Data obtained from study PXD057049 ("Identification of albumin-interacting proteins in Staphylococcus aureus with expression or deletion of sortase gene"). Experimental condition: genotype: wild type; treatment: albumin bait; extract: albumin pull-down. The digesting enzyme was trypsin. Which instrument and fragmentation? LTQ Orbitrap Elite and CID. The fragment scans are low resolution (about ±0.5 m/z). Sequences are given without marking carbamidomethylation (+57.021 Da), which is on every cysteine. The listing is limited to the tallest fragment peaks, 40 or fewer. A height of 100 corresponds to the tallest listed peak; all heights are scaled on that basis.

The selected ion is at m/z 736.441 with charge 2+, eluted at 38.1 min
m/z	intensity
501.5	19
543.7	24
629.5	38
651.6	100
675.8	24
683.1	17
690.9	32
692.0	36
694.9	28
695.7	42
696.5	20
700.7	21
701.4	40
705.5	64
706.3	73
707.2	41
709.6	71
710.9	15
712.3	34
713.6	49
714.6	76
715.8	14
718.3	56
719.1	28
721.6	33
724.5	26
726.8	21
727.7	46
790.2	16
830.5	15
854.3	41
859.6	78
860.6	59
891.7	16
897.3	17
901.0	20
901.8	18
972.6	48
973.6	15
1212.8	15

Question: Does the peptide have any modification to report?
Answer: The answer is no.

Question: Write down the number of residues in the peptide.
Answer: Length: 14 residues.

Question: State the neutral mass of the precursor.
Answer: The m/z less the proton mass (1.00728), all multiplied by 2, is 1470.867 Da.

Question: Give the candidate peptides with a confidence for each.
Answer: AVTDLLTEKGALLK
Estimated probability: 0.99

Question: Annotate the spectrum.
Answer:
- y5, 501.5
- y10²⁺, 543.7
- y6, 629.5
- y12²⁺, 651.6
- b7-H2O, 696.5
- b7, 714.6
- parent-H2O²⁺, 727.7
- y8, 859.6
- y9, 972.6
- y9+i, 973.6
- b12, 1212.8

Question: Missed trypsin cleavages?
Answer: Number missed: 1, directly after K9.

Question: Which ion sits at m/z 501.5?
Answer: It is y5 at m/z 501.5: the last 5 residues (GALLK), charge 1+.

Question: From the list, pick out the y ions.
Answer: y5, y6, y8, y9, y10 and y12.